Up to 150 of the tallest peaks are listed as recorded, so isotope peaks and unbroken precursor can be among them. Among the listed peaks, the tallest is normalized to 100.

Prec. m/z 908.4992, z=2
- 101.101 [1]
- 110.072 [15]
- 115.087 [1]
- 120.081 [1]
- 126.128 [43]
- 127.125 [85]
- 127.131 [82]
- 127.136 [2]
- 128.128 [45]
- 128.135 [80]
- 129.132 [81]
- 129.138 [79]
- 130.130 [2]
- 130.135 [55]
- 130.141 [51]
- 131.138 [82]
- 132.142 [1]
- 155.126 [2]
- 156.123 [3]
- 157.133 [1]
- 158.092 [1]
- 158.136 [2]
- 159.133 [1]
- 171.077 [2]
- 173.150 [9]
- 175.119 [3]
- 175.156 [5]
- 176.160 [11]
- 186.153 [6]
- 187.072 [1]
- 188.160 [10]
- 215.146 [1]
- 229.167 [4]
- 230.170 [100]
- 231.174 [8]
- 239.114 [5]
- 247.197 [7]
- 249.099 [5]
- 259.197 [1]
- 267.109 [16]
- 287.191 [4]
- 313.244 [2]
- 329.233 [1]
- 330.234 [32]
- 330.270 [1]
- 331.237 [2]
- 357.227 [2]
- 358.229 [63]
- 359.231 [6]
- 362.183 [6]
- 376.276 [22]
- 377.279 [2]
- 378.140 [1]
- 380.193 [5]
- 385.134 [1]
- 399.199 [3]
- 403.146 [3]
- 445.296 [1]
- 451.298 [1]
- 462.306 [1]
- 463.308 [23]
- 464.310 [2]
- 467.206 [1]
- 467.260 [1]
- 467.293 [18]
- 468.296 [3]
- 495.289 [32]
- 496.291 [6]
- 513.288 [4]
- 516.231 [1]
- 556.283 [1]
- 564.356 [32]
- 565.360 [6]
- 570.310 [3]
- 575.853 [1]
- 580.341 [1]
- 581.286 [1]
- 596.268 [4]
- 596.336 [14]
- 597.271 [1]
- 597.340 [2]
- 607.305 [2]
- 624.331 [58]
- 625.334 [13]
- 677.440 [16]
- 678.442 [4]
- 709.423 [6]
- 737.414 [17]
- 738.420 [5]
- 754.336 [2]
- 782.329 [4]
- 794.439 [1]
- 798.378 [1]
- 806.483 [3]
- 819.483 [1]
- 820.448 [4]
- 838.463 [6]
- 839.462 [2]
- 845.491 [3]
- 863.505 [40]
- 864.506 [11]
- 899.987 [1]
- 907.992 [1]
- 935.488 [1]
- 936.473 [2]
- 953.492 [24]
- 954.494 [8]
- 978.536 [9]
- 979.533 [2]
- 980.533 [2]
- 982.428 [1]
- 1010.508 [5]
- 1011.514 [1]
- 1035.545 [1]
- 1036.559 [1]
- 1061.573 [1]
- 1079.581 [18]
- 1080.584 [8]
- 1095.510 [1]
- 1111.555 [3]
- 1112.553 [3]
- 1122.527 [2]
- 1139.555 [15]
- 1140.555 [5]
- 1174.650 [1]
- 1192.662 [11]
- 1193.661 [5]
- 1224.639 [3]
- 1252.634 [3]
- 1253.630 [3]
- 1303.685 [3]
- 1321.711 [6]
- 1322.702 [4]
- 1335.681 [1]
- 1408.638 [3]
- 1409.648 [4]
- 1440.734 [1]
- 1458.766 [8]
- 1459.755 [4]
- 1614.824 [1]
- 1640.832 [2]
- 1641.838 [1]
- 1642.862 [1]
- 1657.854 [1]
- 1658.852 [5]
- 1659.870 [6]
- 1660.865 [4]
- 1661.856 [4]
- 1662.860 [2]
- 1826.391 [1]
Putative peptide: [TMT6plex]-QHEITDGEITSK[TMT6plex]
Estimated confidence: 99%
Alternatives: none found
Modified residues: a TMT 6/10/11-plex tag on the N-terminus and a TMT 6/10/11-plex tag on K12
Chemical formula: C72[13C]8H132N18[15N]2O27
Precursor mass error: +3.2 ppm
Bond coverage: 11 of 11
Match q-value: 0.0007
Source protein: Sarcalumenin (Srl, Q7TQ48)
Position in protein: 81-92
Organism: Mus musculus
Stretches of unproven order: none
Peak assignments:
m/z 230.17: whole tag
m/z 127.13: reporter ion
m/z 127.13: reporter ion
m/z 131.14: reporter ion
m/z 129.13: reporter ion
m/z 128.14: reporter ion
m/z 129.14: reporter ion
m/z 358.23: b1
m/z 624.33: b3
m/z 130.14: reporter ion
m/z 130.14: reporter ion
m/z 128.13: reporter ion
m/z 126.13: reporter ion
m/z 863.51: y6
m/z 330.23: a1
m/z 564.36: y3
m/z 495.29: b2
m/z 953.49: b6
m/z 463.31: y2
m/z 376.28: y1
m/z 467.29: a2
m/z 1079.58: y8
m/z 737.41: b4
m/z 677.44: y4
m/z 267.11: int. HE
m/z 110.07: H immonium
m/z 1139.56: b8
m/z 596.34: a3
m/z 625.33: b3 iso1
m/z 1192.66: y9
m/z 864.51: y6 iso1
m/z 978.54: y7
m/z 954.49: b6 iso1
m/z 1458.77: y11
m/z 1080.58: y8 iso1
m/z 231.17: whole tag iso1
m/z 359.23: b1 iso1
m/z 838.46: b5
m/z 362.18: int. HEI-H2O
m/z 496.29: b2 iso1
m/z 1321.71: y10
m/z 709.42: a4
m/z 565.36: y3 iso1
m/z 249.10: int. HE-H2O
m/z 738.42: b4 iso1
m/z 1140.56: b8 iso1
m/z 1010.51: b7
m/z 380.19: int. HEI
m/z 239.11: int. HE-CO
m/z 1193.66: y9 iso1
m/z 678.44: y4 iso1
m/z 820.45: b5-H2O
m/z 468.30: a2 iso1
m/z 1111.56: a8
m/z 1112.55: a8 iso1
m/z 1252.63: b9
m/z 1253.63: b9 iso1
m/z 806.48: y5
m/z 1224.64: a9
m/z 845.49: y6-H2O
m/z 1303.69: y10-H2O
m/z 403.15: int. TDGE
m/z 130.13: reporter ion
m/z 127.14: reporter ion
m/z 331.24: a1 iso1
m/z 607.31: b3-NH3
m/z 979.53: y7 iso1
m/z 464.31: y2 iso1
m/z 936.47: b6-NH3
m/z 1122.53: b8-NH3
m/z 839.46: b5 iso1
m/z 377.28: y1 iso1
m/z 980.53: y7 iso2
m/z 597.34: a3 iso1
m/z 132.14: reporter ion iso1
m/z 1061.57: y8-H2O
m/z 899.99: precursor-NH3^2
m/z 1174.65: y9-H2O
m/z 1335.68: b10-H2O
m/z 935.49: b6-H2O
m/z 187.07: int. GE
m/z 1011.51: b7 iso1
m/z 445.30: y2-H2O

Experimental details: Taxon: Mus musculus. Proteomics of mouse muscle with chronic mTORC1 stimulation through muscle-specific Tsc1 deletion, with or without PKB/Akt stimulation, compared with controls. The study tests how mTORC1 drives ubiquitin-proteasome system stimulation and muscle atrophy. Digestion: trypsin. Instrument = Q Exactive HF.